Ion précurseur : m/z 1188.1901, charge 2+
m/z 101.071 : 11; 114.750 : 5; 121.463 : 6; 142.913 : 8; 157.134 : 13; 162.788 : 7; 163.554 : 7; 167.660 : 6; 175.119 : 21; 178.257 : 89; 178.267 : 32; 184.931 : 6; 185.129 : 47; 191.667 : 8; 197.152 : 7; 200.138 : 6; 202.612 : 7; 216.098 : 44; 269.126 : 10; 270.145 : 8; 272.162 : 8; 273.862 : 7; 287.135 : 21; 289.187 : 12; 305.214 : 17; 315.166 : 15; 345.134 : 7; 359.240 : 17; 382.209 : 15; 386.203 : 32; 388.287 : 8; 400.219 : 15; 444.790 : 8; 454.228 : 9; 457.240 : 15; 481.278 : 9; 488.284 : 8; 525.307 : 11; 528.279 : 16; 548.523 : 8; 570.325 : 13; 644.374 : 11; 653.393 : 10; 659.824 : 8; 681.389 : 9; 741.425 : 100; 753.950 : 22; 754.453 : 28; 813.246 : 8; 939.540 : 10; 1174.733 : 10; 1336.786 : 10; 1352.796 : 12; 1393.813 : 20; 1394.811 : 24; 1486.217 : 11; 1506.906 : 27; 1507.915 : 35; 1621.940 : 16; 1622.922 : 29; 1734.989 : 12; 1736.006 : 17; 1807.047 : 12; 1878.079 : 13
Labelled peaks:
741.425	y7
185.129	b2
1507.915	y11 isotope
386.203	int ASQV
754.453	b8
1506.906	y11
1394.811	y10 isotope
753.950	y11^2+
175.119	y1
287.135	int ASQ
1393.813	y10
359.240	y3
305.214	cleaved tag
1736.006	y13 isotope
1621.940	y12
400.219	b4
315.166	int SQV
382.209	b4-H2O
570.325	b6
157.134	a2
1734.989	y13
101.071	imm Q
644.374	y6
653.393	int GYK[TMTpro]
269.126	int ASQ-H2O
1336.786	y9
481.278	b5-H2O
454.228	int PGVEA
488.284	y4
272.162	b3
Possible sequences:
1. IASQVAALDLGYK[TMTpro]PGVEAIR | high
Mods: a TMTpro tag on K13
Chemical formula: C101[13C]7H180N26[15N]2O31
Calculated mass: 2374.3545 Da
Precursor error: +4.7 ppm
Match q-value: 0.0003
Protein: NADH-ubiquinone oxidoreductase 75 kDa subunit, mitochondrial (Ndufs1, Q91VD9)
Stretches of unproven order: I1-A2, V5-A6, Y12-K13, G15-V16, A18-I19

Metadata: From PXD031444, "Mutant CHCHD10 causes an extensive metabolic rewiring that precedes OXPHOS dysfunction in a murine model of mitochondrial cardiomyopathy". Taxon: Mus musculus. Sample conditions: material: heart. Digestion of the proteins employed trypsin. Fragmentation: HCD; instrument: Orbitrap Fusion Lumos.